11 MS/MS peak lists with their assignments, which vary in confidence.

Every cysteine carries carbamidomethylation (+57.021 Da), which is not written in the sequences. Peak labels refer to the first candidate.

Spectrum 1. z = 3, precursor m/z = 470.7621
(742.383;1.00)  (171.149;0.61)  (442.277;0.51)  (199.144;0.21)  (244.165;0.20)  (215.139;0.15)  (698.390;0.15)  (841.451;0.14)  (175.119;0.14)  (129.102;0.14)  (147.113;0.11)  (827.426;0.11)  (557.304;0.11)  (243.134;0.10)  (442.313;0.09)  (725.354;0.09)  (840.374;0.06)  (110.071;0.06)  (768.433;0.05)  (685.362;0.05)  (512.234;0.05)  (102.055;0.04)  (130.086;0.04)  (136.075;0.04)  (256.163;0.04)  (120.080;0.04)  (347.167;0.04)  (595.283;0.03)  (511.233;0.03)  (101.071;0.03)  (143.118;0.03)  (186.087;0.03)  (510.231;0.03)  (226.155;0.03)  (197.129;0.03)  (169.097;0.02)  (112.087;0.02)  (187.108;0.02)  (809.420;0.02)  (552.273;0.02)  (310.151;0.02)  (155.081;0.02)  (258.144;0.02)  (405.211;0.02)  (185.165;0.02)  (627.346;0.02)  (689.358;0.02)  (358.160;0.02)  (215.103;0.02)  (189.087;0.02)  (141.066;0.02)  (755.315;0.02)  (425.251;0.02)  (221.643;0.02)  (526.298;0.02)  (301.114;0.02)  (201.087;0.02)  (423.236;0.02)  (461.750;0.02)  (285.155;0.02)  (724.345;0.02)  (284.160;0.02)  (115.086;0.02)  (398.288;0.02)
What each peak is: none
Likeliest peptide: none found
Observed mass: 1409.264 Da

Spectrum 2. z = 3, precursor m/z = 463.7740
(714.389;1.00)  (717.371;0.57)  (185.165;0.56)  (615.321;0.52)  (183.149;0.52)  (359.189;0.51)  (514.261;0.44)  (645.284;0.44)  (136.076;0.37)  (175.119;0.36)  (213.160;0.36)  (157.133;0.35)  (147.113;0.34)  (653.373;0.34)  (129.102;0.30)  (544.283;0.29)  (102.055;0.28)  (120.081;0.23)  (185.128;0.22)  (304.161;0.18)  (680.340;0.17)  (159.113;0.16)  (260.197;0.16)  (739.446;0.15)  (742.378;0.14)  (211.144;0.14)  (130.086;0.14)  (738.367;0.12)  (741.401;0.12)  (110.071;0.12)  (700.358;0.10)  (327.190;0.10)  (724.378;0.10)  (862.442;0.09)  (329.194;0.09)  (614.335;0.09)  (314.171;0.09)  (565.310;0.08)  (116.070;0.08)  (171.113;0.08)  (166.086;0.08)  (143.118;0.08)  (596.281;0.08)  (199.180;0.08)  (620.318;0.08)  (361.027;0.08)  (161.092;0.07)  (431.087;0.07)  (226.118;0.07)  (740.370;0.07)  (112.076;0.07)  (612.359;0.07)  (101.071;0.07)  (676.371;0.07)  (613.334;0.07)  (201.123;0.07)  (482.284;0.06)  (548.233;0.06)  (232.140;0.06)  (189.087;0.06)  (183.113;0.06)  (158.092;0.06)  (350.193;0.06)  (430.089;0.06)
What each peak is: none
Likeliest peptide: not identified
Observed mass: 1388.300 Da

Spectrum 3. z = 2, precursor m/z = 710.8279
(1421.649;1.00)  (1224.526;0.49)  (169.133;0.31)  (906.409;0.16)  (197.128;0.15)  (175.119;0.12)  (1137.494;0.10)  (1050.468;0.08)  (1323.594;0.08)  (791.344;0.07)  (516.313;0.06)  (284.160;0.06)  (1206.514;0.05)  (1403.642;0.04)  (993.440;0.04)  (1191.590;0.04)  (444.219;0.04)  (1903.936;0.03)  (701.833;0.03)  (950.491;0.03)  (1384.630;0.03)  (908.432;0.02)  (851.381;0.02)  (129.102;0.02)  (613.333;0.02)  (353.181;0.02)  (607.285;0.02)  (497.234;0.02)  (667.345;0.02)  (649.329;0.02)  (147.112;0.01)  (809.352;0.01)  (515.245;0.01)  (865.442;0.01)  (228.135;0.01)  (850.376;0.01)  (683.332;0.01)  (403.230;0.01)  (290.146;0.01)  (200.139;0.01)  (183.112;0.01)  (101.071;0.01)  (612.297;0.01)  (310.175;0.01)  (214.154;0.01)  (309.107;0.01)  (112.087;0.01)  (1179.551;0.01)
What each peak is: none
Likeliest peptide: unknown
Observed mass: 1419.641 Da

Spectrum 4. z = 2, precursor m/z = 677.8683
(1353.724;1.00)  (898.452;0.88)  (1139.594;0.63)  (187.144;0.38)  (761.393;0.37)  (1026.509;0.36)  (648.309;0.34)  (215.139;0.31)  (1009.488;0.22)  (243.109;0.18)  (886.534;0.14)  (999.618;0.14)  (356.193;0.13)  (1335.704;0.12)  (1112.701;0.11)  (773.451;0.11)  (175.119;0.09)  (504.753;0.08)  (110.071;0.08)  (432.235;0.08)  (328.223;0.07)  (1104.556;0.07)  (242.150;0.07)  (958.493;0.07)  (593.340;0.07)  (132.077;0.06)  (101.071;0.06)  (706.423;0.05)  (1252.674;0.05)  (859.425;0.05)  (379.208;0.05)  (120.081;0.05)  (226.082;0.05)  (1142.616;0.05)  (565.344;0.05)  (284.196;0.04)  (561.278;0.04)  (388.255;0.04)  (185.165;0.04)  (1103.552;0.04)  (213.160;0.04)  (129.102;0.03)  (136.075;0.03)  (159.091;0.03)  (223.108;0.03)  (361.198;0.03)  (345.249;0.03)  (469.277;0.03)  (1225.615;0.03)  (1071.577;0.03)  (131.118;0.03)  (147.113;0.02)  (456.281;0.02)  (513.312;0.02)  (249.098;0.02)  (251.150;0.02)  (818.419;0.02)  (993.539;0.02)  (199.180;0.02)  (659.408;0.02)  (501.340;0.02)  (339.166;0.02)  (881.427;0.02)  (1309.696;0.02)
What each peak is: none
Likeliest peptide: no reliable match
Observed mass: 1353.722 Da

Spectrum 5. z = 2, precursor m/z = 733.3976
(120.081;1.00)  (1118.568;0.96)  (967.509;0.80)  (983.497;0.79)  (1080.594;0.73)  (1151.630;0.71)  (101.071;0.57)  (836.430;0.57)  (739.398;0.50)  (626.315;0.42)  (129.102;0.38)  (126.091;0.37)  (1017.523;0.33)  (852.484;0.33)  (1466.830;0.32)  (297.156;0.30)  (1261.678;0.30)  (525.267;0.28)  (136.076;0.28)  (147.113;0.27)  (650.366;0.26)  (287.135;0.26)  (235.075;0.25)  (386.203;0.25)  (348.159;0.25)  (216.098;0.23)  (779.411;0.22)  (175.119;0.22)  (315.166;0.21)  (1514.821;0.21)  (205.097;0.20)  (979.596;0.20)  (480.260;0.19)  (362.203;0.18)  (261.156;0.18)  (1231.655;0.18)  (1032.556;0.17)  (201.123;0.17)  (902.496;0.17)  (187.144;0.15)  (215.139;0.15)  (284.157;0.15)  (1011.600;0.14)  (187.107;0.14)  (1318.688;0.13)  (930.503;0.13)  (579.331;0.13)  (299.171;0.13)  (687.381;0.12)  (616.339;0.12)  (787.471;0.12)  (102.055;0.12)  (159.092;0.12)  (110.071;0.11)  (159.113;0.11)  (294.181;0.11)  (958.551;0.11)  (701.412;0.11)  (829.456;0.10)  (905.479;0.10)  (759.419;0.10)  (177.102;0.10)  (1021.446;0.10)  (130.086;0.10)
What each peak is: none
Likeliest peptide: unknown
Observed mass: 1464.781 Da

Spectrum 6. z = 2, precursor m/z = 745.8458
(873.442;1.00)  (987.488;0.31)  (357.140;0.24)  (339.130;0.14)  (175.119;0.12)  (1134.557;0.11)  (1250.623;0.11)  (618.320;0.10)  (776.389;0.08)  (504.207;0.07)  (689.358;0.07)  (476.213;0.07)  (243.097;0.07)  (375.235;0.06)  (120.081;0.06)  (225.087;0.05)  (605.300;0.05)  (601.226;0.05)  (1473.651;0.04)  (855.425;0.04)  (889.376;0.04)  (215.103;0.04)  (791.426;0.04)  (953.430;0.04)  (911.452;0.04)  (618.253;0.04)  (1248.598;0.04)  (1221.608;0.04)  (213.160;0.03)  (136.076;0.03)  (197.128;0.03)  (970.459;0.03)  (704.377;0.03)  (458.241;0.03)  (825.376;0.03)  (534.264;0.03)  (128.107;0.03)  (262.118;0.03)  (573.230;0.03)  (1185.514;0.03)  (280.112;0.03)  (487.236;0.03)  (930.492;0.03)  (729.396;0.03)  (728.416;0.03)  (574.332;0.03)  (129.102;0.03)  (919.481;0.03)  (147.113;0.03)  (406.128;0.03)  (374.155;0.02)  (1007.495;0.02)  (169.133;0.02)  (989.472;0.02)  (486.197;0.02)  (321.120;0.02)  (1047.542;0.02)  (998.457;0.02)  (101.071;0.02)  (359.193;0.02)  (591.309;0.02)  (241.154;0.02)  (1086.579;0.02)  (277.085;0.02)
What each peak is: none
Likeliest peptide: unassigned
Observed mass: 1489.677 Da

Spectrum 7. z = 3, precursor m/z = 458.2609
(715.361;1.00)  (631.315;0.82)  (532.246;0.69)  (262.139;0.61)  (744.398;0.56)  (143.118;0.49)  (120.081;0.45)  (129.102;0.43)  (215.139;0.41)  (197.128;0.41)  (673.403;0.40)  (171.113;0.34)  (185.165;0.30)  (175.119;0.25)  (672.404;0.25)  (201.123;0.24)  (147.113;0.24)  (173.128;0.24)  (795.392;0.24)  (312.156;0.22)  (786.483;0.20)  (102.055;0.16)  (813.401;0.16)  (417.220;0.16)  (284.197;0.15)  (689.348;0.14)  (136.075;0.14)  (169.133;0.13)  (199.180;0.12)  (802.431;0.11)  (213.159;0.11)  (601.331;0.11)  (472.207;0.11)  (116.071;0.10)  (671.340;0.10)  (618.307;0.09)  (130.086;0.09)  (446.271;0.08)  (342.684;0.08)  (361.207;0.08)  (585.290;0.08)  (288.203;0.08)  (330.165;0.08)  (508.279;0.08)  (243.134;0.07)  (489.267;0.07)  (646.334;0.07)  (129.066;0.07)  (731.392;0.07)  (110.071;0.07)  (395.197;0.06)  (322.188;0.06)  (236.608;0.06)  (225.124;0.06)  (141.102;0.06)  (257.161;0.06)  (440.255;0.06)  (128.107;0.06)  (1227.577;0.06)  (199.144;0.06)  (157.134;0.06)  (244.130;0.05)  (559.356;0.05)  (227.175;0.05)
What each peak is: none
Likeliest peptide: no confident match
Observed mass: 1371.761 Da

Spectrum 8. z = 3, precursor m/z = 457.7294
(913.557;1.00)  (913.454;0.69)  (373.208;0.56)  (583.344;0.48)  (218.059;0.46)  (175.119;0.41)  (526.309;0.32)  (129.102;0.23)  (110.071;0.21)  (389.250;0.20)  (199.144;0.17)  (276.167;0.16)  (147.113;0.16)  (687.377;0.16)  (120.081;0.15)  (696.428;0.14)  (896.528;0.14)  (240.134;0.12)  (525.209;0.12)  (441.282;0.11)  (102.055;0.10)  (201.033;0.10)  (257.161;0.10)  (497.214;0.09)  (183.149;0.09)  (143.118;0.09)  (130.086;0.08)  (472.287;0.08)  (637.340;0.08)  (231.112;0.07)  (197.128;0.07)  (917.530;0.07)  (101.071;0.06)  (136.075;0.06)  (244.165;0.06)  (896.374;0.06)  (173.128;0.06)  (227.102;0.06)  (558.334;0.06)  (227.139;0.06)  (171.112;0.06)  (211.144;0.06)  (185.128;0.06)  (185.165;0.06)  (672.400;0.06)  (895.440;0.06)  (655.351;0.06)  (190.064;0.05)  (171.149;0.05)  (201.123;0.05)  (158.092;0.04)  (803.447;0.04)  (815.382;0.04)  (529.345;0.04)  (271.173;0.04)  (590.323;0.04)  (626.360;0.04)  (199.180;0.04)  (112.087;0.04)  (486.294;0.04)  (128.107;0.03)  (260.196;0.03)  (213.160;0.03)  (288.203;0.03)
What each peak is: none
Likeliest peptide: unknown
Observed mass: 1370.166 Da

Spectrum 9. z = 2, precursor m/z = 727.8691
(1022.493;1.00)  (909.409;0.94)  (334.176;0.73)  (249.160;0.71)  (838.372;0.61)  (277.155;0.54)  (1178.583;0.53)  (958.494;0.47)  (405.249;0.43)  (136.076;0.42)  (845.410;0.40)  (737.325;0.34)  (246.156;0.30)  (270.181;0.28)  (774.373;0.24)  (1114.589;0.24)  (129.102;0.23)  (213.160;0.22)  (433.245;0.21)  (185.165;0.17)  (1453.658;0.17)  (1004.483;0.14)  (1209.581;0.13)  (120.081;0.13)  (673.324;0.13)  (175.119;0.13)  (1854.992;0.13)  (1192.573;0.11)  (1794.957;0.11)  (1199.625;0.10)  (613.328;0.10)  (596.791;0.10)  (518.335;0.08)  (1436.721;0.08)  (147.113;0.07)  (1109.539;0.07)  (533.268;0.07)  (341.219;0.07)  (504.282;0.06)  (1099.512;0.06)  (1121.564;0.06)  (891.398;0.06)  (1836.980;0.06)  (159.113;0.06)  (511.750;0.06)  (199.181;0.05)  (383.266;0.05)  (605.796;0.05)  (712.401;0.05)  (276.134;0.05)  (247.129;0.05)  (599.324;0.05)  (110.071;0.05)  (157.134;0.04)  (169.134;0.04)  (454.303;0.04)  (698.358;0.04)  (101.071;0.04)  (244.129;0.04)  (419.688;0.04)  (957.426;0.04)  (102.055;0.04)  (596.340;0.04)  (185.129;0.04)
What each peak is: 147.113: y1 +K; 1022.493: y9; 511.750: y9(2+); 1121.564: y10 +V; 1178.583: y11 +G; 277.155: b2 +LY; 334.176: b3 +G; 433.245: b4 +V; 909.409: b8; 129.102: y1-18; 1004.483: y9-18; 891.398: b8-18; 249.160: a2; 405.249: a4; 244.129: internal VGS; 136.076: Y immonium
Likeliest peptide: LYGVCGCVGSVRK, probability 30%; alternatively something else, probability 70%
Observed mass: 1453.724 Da

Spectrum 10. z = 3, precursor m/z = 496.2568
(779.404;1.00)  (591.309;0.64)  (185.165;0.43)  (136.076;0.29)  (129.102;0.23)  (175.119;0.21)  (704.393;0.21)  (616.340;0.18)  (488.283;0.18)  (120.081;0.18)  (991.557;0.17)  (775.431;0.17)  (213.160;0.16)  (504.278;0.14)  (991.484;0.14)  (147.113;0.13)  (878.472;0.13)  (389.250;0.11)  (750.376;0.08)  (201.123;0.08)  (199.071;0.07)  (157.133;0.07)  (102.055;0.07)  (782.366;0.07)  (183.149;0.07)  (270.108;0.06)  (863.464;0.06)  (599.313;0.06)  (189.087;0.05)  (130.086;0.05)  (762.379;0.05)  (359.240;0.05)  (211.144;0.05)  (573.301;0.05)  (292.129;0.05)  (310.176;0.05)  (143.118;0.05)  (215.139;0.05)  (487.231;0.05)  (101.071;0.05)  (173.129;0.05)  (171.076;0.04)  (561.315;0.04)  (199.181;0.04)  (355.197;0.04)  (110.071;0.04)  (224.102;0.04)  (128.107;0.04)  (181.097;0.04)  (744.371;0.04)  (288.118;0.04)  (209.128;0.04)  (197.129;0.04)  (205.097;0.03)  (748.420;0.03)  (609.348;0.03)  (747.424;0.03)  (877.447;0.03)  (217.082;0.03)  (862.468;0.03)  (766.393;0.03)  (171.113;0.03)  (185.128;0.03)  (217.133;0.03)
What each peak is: none
Likeliest peptide: no reliable match
Observed mass: 1485.749 Da

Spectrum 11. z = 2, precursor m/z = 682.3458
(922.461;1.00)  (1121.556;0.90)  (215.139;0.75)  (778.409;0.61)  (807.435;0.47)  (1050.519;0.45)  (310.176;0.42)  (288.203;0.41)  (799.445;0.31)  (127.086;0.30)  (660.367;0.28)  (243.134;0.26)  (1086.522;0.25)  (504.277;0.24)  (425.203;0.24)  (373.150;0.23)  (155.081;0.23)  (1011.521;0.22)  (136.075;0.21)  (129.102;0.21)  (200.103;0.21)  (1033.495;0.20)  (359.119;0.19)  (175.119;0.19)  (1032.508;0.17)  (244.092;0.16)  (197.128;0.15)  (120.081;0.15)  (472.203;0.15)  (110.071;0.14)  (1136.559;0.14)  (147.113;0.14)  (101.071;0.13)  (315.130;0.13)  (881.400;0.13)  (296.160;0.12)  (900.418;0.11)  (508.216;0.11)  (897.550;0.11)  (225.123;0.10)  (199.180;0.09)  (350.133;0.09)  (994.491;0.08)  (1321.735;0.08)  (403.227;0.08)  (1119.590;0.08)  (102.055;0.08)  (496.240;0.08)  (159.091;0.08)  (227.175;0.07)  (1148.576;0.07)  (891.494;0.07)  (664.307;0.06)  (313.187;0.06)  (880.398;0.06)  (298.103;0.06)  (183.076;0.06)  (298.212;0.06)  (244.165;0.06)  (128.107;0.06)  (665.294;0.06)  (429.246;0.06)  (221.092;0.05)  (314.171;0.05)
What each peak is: 175.119: y1 +R; 288.203: y2 +I; 403.227: y3 +D; 1136.559: y10; 136.075: Y immonium
Likeliest peptide: IGGADDVYIGDIR, probability 55%; alternatively NEDLIPGATFTGK with an M+1 precursor, probability 15%; alternatively something else, probability 30%
More than one sequence is compatible with the scan.
Observed mass: 1362.677 Da

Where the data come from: Origin (species): Nicotiana benthamiana. Digestion enzyme: trypsin. Multiply charged fragments may be listed at their singly charged m/z, since the data were charge-deconvoluted.